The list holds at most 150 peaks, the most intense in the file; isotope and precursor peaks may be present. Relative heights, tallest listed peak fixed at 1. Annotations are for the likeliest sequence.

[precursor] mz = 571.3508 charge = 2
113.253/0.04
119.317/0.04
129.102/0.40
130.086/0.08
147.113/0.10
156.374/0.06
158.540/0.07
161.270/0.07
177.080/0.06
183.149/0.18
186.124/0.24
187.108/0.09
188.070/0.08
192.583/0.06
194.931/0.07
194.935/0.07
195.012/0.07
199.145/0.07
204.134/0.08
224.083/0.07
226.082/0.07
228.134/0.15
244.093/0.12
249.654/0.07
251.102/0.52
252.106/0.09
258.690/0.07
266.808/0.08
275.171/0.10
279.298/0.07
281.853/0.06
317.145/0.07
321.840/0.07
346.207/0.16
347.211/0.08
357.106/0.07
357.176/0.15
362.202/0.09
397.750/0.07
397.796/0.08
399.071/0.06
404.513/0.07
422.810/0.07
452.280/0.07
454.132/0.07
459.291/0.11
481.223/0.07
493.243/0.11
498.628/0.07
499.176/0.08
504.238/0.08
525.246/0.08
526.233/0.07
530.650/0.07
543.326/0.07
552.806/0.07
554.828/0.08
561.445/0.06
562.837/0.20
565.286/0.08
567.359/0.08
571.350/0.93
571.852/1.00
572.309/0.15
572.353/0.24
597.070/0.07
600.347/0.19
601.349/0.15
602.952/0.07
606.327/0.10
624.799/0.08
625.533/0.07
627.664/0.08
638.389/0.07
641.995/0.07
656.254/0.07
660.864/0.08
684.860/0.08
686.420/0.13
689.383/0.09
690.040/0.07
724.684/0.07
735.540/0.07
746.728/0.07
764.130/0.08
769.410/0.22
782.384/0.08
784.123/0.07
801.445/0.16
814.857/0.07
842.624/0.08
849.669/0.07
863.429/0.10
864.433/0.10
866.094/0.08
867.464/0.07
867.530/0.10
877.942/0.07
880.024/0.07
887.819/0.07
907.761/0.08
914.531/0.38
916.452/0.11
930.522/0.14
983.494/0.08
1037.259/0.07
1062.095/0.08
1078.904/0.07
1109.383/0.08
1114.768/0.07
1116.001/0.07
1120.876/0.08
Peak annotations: 147.113 = y1 +K; 204.134 = y2 +G; 275.171 = y3 +A; 346.207 = y4 +A; 686.420 = y7 +QLV; 801.445 = y8 +D; 914.531 = y9 +L; 867.530 = b8; 129.102 = y1-H2O; 130.086 = y1-NH3; 186.124 = y2-H2O; 187.108 = y2-NH3; 562.837 = prec-NH3 2+; 571.350 = prec 2+; 347.211 = y4 13C; 571.852 = prec 2+ 13C; 572.353 = prec 2+ 13C2
Proposed peptides:
* KVLDQLVAAGK (prob. 99%)
Mods: none | Formula: C51H92N14O15 | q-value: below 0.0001 | Organism: Chlamydomonas reinhardtii | Precursor neutral mass: 1140.687 Da | Order not fixed by the main ion series: K1-V2, Q5-V7

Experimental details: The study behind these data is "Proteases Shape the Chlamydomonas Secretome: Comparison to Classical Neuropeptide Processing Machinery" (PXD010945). The sample originates from Chlamydomonas reinhardtii. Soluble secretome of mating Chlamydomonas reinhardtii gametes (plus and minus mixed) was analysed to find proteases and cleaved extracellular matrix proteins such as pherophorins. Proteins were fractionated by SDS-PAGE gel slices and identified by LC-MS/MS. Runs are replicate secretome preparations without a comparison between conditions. Conditions of this sample: material: soluble secretome of mating gametes; extract: SDS-PAGE gel slice, tryptic digest. Enzyme used for proteolysis: trypsin. Instrument: Orbitrap Fusion.